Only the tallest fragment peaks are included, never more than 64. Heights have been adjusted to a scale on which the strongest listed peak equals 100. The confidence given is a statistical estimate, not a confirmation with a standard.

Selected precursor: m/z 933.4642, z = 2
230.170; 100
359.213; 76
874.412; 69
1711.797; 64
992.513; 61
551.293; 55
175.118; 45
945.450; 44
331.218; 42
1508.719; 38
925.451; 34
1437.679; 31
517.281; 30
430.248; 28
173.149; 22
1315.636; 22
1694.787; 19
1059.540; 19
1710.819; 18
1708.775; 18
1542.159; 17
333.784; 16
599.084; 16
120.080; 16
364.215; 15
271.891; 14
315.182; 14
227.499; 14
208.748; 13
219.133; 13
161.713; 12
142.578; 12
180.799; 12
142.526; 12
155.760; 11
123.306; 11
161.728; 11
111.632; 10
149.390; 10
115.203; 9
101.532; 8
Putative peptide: [TMT6plex]-EASNQDALQEAGTFR
Match confidence: 99%
Elemental formula: C75[13C]4H125N22[15N]O29; Precursor error: +1.1 ppm; Cleavages seen: 7 of 14; Precursor neutral mass: 1864.914 Da; Residues the ladder does not order: N4-D6, L8-E10, A11-F14
Annotated peaks: 120.080 = imm F | 175.118 = y1 | 230.170 = intact tag | 331.218 = a1 | 359.213 = b1 | 430.248 = b2 | 517.281 = b3 | 551.293 = y5 | 874.412 = b6 | 945.450 = b7 | 992.513 = y9 | 1315.636 = b10

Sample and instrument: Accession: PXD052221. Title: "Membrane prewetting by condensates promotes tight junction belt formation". The sample was sourced from Canis lupus familiaris. Recorded for this sample: strain: MDCK-II. Proteolysis was carried out with trypsin. Measured on Orbitrap Fusion Lumos.